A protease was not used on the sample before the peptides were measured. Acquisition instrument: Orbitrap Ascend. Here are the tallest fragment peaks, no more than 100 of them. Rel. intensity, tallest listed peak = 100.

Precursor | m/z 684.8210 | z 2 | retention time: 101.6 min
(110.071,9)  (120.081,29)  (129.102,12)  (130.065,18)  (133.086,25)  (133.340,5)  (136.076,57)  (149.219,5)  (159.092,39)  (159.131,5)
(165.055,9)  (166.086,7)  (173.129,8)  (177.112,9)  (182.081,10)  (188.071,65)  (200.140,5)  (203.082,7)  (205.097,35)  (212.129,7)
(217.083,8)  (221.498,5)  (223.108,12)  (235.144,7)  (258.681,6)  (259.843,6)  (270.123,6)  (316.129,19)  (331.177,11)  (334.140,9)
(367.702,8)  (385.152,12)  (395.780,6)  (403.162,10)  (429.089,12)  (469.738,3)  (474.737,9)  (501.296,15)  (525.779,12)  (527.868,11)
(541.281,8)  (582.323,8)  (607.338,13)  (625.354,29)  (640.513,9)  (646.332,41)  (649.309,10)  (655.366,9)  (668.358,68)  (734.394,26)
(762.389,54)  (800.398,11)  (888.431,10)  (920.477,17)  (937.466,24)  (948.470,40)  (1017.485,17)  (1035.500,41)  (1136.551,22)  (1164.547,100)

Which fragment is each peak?
y1: 205.097
y2: 334.140
b6: 649.309
b7: 762.389
b8: 948.470
b8++: 474.737
b9: 1035.500
b10: 1164.547
y2-H2O: 316.129
y3-H2O: 403.162
b9-H2O: 1017.485
a7: 734.394
a8: 920.477
a10: 1136.551
immonium Y: 136.076
immonium W: 159.092

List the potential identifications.
1) RTGYNGIWSEW (0.99)

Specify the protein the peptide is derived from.
Cytokine receptor common subunit beta (CSF2RB, P32927), residues 418 to 428.

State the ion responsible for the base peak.
For m/z 1164.547, the assignment is b10: the first 10 residues (RTGYNGIWSE), charge 1+.

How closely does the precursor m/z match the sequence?
Calc. m/z 684.8202, error +1.2 ppm.

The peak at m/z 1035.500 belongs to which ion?
That's b9 at m/z 1035.500, in other words the first 9 residues (RTGYNGIWS), charge 1+.